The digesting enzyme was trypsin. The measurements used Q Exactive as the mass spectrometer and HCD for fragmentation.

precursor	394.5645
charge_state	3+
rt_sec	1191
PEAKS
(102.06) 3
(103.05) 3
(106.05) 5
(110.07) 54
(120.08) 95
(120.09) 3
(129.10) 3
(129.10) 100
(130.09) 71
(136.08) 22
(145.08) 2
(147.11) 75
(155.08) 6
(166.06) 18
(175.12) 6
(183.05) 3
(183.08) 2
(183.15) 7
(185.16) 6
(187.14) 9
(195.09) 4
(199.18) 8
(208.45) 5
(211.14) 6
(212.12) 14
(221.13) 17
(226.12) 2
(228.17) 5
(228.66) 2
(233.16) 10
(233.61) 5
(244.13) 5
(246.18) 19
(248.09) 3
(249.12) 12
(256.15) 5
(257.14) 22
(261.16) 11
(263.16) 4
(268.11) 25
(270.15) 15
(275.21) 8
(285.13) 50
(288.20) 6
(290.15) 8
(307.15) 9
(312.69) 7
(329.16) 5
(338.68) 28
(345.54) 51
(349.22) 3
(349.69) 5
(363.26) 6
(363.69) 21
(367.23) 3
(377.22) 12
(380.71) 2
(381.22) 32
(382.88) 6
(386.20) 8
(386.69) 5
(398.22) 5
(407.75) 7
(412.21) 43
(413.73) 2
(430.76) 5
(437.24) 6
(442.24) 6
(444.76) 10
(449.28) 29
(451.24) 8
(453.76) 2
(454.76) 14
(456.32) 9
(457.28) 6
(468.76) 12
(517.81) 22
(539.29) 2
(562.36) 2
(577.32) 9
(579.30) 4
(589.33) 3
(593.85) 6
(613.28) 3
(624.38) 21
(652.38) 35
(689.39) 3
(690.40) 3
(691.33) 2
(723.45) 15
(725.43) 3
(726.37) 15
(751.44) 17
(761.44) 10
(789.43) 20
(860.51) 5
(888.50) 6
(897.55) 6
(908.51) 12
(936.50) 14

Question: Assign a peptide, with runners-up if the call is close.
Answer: FHGDRIPIVK, probability 99%

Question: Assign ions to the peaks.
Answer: y1 at 147.11, y2 at 246.18, y4 at 456.32, y4^2+ at 228.66, y6^2+ at 363.26, y8 at 897.55, y8^2+ at 449.28, y9^2+ at 517.81, y9^3+ at 345.54, b2 at 285.13, b5 at 613.28, b5^2+ at 307.15, b6 at 726.37, b6^2+ at 363.69, b7^2+ at 412.21, b8 at 936.50, b8^2+ at 468.76, y1-H2O at 129.10, y1-NH3 at 130.09, y2-H2O at 228.17, a2 at 257.14, a8 at 908.51, int IP-CO at 183.15, int HG at 195.09, int IP at 211.14, int GDR at 329.16, int GDRI at 442.24, immonium H at 110.07, immonium F at 120.08